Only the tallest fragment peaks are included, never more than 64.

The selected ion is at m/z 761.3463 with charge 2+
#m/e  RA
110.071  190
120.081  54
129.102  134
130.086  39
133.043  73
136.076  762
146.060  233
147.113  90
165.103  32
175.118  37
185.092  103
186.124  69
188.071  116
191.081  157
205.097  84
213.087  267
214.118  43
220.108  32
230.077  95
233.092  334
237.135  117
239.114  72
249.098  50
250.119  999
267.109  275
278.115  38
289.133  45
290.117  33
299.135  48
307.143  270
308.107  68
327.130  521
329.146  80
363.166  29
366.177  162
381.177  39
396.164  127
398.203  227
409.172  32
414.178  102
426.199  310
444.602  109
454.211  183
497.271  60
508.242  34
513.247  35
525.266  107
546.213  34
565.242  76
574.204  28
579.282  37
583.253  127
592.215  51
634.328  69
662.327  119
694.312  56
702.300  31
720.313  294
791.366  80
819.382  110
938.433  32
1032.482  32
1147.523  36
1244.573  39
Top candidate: NYPDNVVHEFC[Carbamidomethyl]K
Conf.: 99%
Chemical formula: C67H96N18O21S; Calculated mass: 1520.6718 Da; Precursor mass error: +4.1 ppm; Cleavages seen: 8 of 11; Taxon: Clonorchis sinensis; Precursor neutral mass: 1520.678 Da
Ion assignments: 147.11 (y1 +K), 307.14 (y2 +C[Carbamidomethyl]), 454.21 (y3 +F), 583.25 (y4 +E), 720.31 (y5 +H), 819.38 (y6 +V), 1147.52 (y9 +DNV), 1244.57 (y10 +P), 278.12 (b2 +NY), 129.10 (y1-H2O), 130.09 (y1-NH3), 289.13 (y2-H2O), 290.12 (y2-NH3), 565.24 (y4-H2O), 702.30 (y5-H2O), 508.24 (y8-NH3^2+), 250.12 (a2), 185.09 (int. PD-CO), 186.12 (int. NV-CO), 213.09 (int. PD), 214.12 (int. NV), 230.08 (int. DN), 237.14 (int. VH), 239.11 (int. HE-CO), 249.10 (int. HE-H2O), 267.11 (int. HE), 308.11 (int. FC[Carbamidomethyl]), 327.13 (int. PDN), 329.15 (int. DNV), 366.18 (int. VHE), 396.16 (int. HEF-H2O), 414.18 (int. HEF), 426.20 (int. PDNV), 513.25 (int. VHEF), 525.27 (int. PDNVV), 574.20 (int. HEFC[Carbamidomethyl]), 662.33 (int. PDNVVH), 110.07 (immonium H), 120.08 (immonium F), 133.04 (immonium C(cam)), 136.08 (immonium Y)

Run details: The study covers Rattus norvegicus and Clonorchis sinensis. Proteome characterisation of adult Clonorchis sinensis liver flukes, a carcinogenic parasite, to find excretory-secretory products, tegument proteins and outer surface proteins. Three fractions were each analysed once: 6-h culture supernatant, sequentially extracted tegument, and surface-biotinylated proteins purified by streptavidin. Experimental condition: time: adult stage. Proteolysis: trypsin. The instrument in this experiment was LTQ Orbitrap Elite.